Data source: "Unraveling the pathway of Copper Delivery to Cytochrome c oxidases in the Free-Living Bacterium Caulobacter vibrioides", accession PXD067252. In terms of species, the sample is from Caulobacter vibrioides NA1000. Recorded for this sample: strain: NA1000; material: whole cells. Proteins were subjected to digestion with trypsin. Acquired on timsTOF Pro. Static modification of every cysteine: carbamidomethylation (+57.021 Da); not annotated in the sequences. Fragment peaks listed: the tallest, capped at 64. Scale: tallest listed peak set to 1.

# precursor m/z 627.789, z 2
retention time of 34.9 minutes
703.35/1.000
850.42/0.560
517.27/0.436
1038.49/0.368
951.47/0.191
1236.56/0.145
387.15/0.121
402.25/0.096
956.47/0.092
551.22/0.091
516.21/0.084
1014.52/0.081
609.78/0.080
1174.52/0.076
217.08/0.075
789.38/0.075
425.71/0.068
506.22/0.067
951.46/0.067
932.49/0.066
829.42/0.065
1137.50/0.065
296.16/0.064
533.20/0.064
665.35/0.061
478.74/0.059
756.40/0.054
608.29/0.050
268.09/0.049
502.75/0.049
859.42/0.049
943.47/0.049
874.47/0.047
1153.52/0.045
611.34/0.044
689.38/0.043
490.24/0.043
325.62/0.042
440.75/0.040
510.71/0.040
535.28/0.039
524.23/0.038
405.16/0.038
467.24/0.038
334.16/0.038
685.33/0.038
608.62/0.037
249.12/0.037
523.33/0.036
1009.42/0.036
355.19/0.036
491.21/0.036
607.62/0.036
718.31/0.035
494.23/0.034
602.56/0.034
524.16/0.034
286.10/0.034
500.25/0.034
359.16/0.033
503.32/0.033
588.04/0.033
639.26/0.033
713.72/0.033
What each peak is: 402.25 y3 +QVR, 517.27 y4 +D, 703.35 y5 +W, 850.42 y6 +F, 425.71 y6^2+, 951.47 y7 +T, 1038.49 y8 +S, 1153.52 y9 +D, 217.08 b2 +TD, 405.16 b4 +ST, 500.25 y4-NH3, 685.33 y5-H2O, 286.10 b3-H2O, 387.15 b4-H2O, 334.16 int(FW)
Candidate peptides: {"TDSTFWDQVR": "99%"}
Elemental formula: C55H79N15O19
Theoretical neutral mass: 1253.5677 Da
Backbone bonds with an ion: 7 of 9
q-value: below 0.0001
Measured neutral mass: 1253.563 Da